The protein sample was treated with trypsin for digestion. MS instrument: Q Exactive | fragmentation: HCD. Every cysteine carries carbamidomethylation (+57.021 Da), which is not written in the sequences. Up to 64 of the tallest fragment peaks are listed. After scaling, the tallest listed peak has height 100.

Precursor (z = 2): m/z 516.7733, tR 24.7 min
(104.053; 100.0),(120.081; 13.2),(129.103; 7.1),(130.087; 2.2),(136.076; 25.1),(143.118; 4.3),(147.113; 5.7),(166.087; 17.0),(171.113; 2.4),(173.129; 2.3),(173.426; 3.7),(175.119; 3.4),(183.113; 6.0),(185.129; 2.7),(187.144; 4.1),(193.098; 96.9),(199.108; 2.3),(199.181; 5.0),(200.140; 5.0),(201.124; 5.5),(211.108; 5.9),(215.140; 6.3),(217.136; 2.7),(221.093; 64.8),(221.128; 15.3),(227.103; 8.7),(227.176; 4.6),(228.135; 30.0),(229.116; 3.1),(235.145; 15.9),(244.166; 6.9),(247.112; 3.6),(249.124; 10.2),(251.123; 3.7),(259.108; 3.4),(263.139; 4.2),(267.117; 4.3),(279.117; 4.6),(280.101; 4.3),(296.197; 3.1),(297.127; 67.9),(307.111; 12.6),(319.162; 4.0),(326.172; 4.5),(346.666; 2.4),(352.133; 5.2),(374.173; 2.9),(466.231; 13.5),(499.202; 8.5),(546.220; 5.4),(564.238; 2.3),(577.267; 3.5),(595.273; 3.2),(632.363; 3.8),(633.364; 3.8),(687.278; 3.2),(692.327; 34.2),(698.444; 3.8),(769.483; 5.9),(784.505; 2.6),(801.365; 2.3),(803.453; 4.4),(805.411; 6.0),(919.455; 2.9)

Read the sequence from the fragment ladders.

Charge 2+ and m/z 516.7733 put the neutral mass of the precursor at 1031.532 Da.

In the y series, reading runs from the C-terminus and begins at water plus a proton (19.018):
y1 147.113: +128.095 = K
y3 319.162: +172.049 = a gap (could be D + G, in either order)
y4 466.231: +147.069 = F
y5 595.273: +129.042 = E
y6 692.327: +97.054 = P
y7 805.411: +113.084 = L/I
y8 919.455: +114.044 = N
MH+ minus the last y ion: 113.08 = L/I

Result: LNLPEF(172.049 Da)K, incomplete where a mass is shown. Leu and Ile weigh the same, so both are written L.

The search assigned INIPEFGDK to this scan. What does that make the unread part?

The gap of 172.049 is GD, calculated 172.048.
Total: 1031.529 Da calculated, 1031.532 Da from the precursor.

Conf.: confident, 99%
Peak identities:
147.113: y1+
319.162: y3+
466.231: y4+
595.273: y5+
692.327: y6+
346.666: y6++
805.411: y7+
919.455: y8+
228.135: b2+
129.103: y1-H2O+
130.087: y1-NH3+
577.267: y5-H2O+
211.108: b2-NH3+
200.140: a2+
120.081: F immonium